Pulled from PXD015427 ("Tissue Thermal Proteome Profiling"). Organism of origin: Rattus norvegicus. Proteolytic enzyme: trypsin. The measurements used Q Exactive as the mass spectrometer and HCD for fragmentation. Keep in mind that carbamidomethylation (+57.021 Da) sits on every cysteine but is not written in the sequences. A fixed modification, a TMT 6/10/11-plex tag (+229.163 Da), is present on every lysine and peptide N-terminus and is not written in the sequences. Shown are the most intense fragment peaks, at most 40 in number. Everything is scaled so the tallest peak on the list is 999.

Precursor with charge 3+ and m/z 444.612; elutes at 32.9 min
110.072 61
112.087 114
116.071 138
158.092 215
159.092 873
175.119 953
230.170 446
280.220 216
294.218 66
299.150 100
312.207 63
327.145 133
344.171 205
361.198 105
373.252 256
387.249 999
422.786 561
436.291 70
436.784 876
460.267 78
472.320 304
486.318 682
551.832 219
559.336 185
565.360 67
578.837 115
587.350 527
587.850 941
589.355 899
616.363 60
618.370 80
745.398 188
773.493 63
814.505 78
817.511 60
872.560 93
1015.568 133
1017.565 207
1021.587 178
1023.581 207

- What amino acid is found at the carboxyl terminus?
  That is arginine (R).

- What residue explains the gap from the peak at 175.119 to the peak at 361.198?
  A difference of 186.079 is observed; it matches tryptophan (W), residue mass 186.079.

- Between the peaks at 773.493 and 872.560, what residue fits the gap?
  For a gap of 99.067, the match is valine (V), with residue mass 99.068.

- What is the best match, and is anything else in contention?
  1. KGEVVWR (almost certain)

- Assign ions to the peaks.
  - 387.25: b(3)++
- 175.12: y(1)
- 436.78: b(4)++
- 159.09: immonium W
- 486.32: b(5)++
- 230.17: tag ion
- 158.09: y(1)-NH3
- 344.17: y(2)-NH3
- 745.40: y(6)
- 559.34: y(4)
- 112.09: immonium R-NH3
- 361.20: y(2)
- 872.56: b(4)
- 460.27: y(3)
- 294.22: b(1)++
- 773.49: b(3)

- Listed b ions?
  b1, b3, b4 and b5.

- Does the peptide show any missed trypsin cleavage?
  1, after K1.